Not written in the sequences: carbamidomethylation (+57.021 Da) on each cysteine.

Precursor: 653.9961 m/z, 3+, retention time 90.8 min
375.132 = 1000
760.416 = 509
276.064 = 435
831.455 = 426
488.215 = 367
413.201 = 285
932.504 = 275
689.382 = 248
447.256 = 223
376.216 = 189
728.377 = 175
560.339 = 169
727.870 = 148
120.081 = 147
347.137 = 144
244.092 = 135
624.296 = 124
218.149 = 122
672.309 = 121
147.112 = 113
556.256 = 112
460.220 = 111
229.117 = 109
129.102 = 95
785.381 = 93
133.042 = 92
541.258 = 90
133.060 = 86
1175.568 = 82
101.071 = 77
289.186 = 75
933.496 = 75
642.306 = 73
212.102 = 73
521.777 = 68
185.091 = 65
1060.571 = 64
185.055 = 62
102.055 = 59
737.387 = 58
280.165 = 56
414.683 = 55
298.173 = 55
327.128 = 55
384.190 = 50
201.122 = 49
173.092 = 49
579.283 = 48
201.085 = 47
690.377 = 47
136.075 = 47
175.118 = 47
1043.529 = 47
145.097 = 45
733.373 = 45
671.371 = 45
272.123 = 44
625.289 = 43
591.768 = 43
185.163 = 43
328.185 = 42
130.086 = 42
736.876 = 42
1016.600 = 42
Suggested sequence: CDVLPSLDQTAAEIASAAK (99%)
PTMs: only the fixed ones
From protein: GIY-YIG domain-containing protein (AXG93_4295s1590, A0A176WC33)
Location: 244-262
Species: Marchantia polymorpha
Residues the ladder does not order: C1-D2, P5-S6
Fragment ions:
imm. Q 101.071
imm. E 102.055
y1-H2O 129.102
y1-NH3 130.086
a1 133.042
y3^2 145.097
y1 147.112
int TA 173.092
int PS 185.091
int AE 201.085
y2-NH3 201.122
y2 218.149
int LD 229.117
int DQ 244.092
int AAE 272.123
b2 276.064
int LPS-H2O 280.165
y3 289.186
int LPS 298.173
int DVL 328.185
a3 347.137
b3 375.132
y4 376.216
int PSLD 413.201
y5 447.256
a4 460.220
b4 488.215
y11-H2O^2 521.777
int PSLDQ 541.258
y6 560.339
y12-H2O^2 579.283
int PSLDQT 642.306
y7-H2O 671.371
b6 672.309
y7 689.382
y15-H2O^2 727.870
y15-NH3^2 728.377
y15^2 736.876
y8 760.416
b7 785.381
y9 831.455
y10 932.504
y11-NH3 1043.529
y11 1060.571

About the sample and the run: The sample under study is from Marchantia polymorpha. Sample details: run type: fraction series; material: thallus with rhizoids; pooled conditions: Tak-1, Tak-2, Mpfer-1, Mpmri-1; extract: strong cation exchange fractionation; fraction: SCX fraction 5. Enzyme used for proteolysis: trypsin. MS instrument: Q Exactive Plus | fragmentation: HCD.